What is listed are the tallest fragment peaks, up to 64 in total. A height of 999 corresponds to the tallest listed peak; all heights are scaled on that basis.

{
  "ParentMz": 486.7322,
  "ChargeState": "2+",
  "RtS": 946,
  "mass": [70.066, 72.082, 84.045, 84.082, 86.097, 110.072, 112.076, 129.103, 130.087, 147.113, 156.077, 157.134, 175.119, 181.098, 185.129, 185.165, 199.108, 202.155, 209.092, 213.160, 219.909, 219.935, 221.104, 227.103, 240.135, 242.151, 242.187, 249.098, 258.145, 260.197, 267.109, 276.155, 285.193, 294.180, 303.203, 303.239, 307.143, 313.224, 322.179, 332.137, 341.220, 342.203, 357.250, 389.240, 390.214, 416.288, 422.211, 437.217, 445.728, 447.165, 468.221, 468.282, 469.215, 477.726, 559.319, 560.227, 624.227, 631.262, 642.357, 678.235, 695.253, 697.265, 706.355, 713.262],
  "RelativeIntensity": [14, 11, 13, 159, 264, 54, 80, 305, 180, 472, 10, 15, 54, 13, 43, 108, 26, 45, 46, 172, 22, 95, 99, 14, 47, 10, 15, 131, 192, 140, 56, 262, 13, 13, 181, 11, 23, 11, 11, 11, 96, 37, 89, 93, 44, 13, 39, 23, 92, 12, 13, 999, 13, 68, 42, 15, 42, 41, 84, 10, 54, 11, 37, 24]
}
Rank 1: EHM[Oxidation]NNALK
ID confidence: 99%
PTMs: oxidation on M3; Monoisotopic mass: 971.4495 Da; Precursor mass error: +0.4 ppm; Backbone bonds with an ion: 5 of 7; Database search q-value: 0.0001; Order not shown by the fragments: N4-A6
Ions assigned:
- 84.05: Imm-E-H2O
- 84.08: Imm-K-NH3
- 86.10: Imm-L/I
- 110.07: Imm-H
- 129.10: y1-H2O
- 130.09: y1-NH3
- 147.11: y1
- 242.19: y2-H2O
- 249.10: b2-H2O
- 260.20: y2
- 267.11: b2
- 313.22: y3-H2O
- 390.21: y7-CH4SO^2+
- 422.21: y7^2+
- 447.17: int M[Oxidation]NNA
- 477.73: precursor-H2O^2+
- 559.32: y5
- 642.36: y6-CH4SO
- 695.25: b6-H2O
- 706.36: y6
- 713.26: b6

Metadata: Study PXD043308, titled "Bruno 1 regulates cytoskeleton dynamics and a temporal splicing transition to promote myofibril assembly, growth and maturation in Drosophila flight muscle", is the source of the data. Organism(s): Drosophila melanogaster. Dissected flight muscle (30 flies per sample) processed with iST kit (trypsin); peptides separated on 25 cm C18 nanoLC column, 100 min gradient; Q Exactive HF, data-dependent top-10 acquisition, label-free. Experimental condition: material: flight muscle. Peptides were generated by digestion with trypsin. Acquired on Q Exactive HF with HCD.